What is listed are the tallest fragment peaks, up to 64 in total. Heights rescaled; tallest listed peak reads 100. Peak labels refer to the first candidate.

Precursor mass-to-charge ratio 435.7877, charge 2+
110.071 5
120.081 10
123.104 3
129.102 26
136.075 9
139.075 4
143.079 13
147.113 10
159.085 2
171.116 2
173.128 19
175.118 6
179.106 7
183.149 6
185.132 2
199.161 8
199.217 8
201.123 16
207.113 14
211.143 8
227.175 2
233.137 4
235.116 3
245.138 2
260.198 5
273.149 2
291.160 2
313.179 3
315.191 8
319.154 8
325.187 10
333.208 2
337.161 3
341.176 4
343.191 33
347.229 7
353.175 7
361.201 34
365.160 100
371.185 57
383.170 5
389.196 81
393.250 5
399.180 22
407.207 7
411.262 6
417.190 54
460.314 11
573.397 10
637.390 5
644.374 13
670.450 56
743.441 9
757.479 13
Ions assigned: 147.113 y(1) +K, 260.198 y(2) +I, 347.229 y(3) +S, 460.314 y(4) +L, 573.397 y(5) +L, 670.450 y(6) +P, 757.479 y(7) +S, 201.123 b(2) +IS, 411.262 b(4) +PL, 129.102 y(1)-H2O, 393.250 b(4)-H2O, 173.128 a(2)
Proposed peptide: ISPLLSIK
P(correct): 99%
Competing matches: none close
PTMs: none
Precursor mass error: +2.6 ppm
Explained intensity: 24%
Backbone bonds with an ion: 7 of 7
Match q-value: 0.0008
Observed mass: 869.561 Da

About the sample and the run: Protease used: trypsin.